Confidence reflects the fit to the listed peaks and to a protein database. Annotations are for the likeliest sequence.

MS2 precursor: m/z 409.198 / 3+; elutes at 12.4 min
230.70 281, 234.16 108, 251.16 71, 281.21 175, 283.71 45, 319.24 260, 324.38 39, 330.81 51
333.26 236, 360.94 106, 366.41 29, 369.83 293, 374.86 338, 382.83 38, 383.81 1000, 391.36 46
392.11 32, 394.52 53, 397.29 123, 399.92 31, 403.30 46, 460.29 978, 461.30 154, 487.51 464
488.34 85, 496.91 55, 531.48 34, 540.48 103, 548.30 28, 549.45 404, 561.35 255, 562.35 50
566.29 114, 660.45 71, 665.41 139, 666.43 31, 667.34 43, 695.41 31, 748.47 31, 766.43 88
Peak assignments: 234.16 -> y2; 460.29 -> y4; 230.70 -> y4++; 561.35 -> y5; 281.21 -> y5++; 660.45 -> y6; 330.81 -> y6++; 549.45 -> y10++; 566.29 -> b6; 283.71 -> b6++; 665.41 -> b7; 333.26 -> b7++; 766.43 -> b8; 383.81 -> b8++; 496.91 -> b10++; 548.30 -> b6-H2O; 748.47 -> b8-H2O; 374.86 -> b8-H2O++; 540.48 -> b11++ or y10-H2O++; 461.30 -> y4 13C; 562.35 -> y5 13C; 666.43 -> b7 13C
Proposed peptide: GANHGEVTPESK (confidence 99%)
PTMs: none
Chemical formula: C50H80N16O20
Explained intensity: 72%
Species: Butyrivibrio fibrisolvens
Measured neutral mass: 1224.572 Da

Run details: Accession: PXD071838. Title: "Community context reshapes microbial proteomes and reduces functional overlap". Protease: trypsin. Fragmented by CID. Expect fragment mass errors of up to 0.5 m/z.